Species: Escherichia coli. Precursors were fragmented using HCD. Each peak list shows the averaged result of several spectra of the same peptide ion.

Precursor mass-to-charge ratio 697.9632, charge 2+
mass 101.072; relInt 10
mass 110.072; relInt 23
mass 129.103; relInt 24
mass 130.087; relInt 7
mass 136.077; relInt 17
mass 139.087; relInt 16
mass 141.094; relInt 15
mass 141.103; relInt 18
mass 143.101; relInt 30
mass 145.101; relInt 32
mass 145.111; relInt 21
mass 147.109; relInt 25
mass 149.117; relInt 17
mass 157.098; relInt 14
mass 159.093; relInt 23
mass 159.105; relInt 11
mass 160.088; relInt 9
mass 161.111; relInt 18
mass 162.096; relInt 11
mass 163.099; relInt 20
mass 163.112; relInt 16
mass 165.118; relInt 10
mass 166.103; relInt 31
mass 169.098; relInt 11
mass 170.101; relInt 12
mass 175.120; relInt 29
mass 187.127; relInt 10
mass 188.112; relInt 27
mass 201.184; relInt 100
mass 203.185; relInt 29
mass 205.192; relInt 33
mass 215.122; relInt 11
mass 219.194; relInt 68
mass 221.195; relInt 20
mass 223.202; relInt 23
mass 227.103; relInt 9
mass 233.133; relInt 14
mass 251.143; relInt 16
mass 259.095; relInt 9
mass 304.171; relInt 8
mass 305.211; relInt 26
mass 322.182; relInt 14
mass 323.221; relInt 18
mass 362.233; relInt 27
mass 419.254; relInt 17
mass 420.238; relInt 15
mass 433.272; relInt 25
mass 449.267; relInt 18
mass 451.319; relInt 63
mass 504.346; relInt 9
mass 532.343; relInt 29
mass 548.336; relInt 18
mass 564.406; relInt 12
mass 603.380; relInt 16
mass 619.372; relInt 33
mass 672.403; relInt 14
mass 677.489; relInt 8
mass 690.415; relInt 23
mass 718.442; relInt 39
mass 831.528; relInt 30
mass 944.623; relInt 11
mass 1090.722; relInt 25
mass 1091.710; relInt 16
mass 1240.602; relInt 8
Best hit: (+304.21)-GSVAVLIK(+304.21) (confidence 0.99)
Mods: an iTRAQ 8-plex tag on the N-terminus and an iTRAQ 8-plex tag on K8; Formula: C50[13C]14H115N15[15N]2O16; Intensity explained: 20%; Bonds covered: 7 of 7; Organism: Escherichia coli; Residues the ladder does not order: none
Ions assigned:
y1	451.319
y2	564.406
y3	677.489
b1	362.233
b2	449.267
b3	548.336
b4	619.372
b5	718.442
b6	831.528
whole tag	305.211